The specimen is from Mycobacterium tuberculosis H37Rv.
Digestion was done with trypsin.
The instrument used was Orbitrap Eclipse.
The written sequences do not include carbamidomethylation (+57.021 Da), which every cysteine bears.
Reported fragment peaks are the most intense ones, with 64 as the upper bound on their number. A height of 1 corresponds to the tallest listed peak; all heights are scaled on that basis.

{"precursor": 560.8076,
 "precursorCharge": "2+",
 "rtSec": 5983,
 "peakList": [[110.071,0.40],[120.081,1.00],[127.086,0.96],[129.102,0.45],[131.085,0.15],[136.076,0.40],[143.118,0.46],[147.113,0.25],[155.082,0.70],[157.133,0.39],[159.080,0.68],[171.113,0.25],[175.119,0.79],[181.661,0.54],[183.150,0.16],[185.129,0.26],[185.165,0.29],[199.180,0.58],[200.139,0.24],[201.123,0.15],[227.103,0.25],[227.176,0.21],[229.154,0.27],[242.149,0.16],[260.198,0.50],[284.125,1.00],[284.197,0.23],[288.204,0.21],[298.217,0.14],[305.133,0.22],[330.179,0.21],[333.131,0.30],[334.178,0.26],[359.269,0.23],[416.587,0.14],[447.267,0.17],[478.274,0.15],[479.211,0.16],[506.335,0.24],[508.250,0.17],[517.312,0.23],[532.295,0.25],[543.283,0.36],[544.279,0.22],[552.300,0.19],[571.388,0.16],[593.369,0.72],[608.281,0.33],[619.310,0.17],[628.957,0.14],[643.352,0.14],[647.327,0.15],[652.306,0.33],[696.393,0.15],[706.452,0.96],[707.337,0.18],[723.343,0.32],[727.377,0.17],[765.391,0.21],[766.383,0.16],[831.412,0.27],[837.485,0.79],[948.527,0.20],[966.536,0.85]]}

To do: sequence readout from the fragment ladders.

Taking the precursor at m/z 560.8076 with its charge of 2+, we get a neutral mass of 1119.601 Da.

Series: y; read from: C-terminus; start: water plus a proton (19.018):
y1 147.113: +128.095 = K
y2 260.198: +113.085 = L/I
y3 359.269: +99.071 = V
y4 506.335: +147.066 = F
y5 593.369: +87.034 = S
y6 706.452: +113.083 = L/I
y7 837.485: +131.033 = M
y8 966.536: +129.051 = E
How far from the last y ion to MH+? 154.07 = possibly G + P (order not shown)

Start at 1.007 (a proton) and follow the b series from the N-terminus:
b2 155.082: +154.075 = possibly G + P (order not shown)
b3 284.125: +129.043 = E

Combined: {154.075}EMLSFVLK. These steps give only the mass of each gap. I and L are not distinguished.

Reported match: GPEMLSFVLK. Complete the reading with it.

154.075 = GP (calculated 154.074)
Peptide mass: 1119.600 Da (calculated).

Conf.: 99%
Fragment ions:
mz,ion
120.081,Imm-F
127.086,a2+
129.102,y1-H2O+
147.113,y1+
155.082,b2+
201.123,LS internal
227.103,PE internal
260.198,y2+
284.125,b3+
334.178,SFV internal
359.269,y3+
506.335,y4+
532.295,y9++
552.300,precursor-NH3++
593.369,y5+
706.452,y6+
837.485,y7+
948.527,y8-H2O+
966.536,y8+